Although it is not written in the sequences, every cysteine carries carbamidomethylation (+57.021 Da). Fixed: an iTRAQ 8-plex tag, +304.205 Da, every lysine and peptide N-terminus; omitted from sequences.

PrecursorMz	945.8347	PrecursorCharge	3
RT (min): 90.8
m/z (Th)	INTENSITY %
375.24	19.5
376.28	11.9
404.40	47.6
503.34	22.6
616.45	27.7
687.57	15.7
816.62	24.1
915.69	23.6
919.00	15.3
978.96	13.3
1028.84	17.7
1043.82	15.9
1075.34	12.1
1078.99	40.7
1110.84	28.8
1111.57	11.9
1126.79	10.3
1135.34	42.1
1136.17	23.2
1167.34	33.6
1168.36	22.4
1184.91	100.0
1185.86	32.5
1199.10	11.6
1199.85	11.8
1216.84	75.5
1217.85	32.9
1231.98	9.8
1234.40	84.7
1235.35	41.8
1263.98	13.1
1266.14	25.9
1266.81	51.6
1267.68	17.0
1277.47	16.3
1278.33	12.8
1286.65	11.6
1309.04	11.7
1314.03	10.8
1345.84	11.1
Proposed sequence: VVLAEVIQAFSAPENAVRM(ox)DEAR
Estimated confidence: 0.90
Other possibilities: none
Modified residues: oxidation on M19; Monoisotopic mass: 2834.4903 Da; Explained intensity: 35%; Backbone bonds with an ion: 8 of 22; Residues the ladder does not order: Q8-D20, E21-R23
Fragment ions:
- y22++, 1216.84
- b1, 404.40
- y21++, 1167.34
- y20++, 1110.84
- b3, 616.45
- b5, 816.62
- b6, 915.69
- b2, 503.34
- y3, 375.24
- b7, 1028.84
- b4, 687.57
- y19++, 1075.34
- a9, 1199.85
- y11-NH3 or b21-H2O++, 1286.65

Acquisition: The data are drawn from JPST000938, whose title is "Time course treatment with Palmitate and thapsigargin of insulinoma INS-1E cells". The sample comes from Rattus rattus. Recorded for this sample: material: INS-1E insulinoma cells; strain: INS-1E. The digesting enzyme was trypsin. Spectra were recorded on LTQ Orbitrap Velos using CID fragmentation. Fragment masses are of low resolution, good to about 0.5 m/z.